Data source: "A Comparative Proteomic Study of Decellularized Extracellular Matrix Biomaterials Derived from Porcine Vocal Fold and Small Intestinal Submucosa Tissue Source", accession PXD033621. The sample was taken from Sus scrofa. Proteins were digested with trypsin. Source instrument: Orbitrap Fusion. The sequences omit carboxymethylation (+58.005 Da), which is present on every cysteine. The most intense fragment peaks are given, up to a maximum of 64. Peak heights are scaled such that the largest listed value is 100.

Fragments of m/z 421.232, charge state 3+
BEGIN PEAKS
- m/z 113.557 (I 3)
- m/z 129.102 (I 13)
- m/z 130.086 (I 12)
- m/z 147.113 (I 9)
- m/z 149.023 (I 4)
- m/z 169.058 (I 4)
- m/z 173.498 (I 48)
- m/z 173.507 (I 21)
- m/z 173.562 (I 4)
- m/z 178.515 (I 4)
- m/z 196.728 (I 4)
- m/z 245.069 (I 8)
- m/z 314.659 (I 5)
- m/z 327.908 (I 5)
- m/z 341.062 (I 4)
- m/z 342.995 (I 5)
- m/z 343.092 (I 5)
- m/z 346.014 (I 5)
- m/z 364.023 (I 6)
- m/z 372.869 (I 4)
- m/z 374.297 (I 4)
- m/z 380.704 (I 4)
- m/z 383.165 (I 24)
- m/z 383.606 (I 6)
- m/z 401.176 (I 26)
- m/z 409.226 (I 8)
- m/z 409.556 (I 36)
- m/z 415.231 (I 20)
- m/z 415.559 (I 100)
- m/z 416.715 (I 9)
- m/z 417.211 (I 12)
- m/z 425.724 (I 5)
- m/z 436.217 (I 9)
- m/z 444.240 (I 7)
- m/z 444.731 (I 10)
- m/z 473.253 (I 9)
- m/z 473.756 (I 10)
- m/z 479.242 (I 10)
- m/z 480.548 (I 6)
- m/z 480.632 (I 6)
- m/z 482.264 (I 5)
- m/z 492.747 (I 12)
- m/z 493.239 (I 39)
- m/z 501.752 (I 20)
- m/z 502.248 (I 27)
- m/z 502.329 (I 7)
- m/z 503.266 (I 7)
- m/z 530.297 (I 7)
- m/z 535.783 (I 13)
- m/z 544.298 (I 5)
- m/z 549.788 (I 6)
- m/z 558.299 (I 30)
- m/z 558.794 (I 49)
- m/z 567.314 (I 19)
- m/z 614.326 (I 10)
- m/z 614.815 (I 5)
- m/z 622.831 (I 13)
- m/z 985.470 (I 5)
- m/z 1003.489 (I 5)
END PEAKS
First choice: not identified
Neutral mass: 1260.674 Da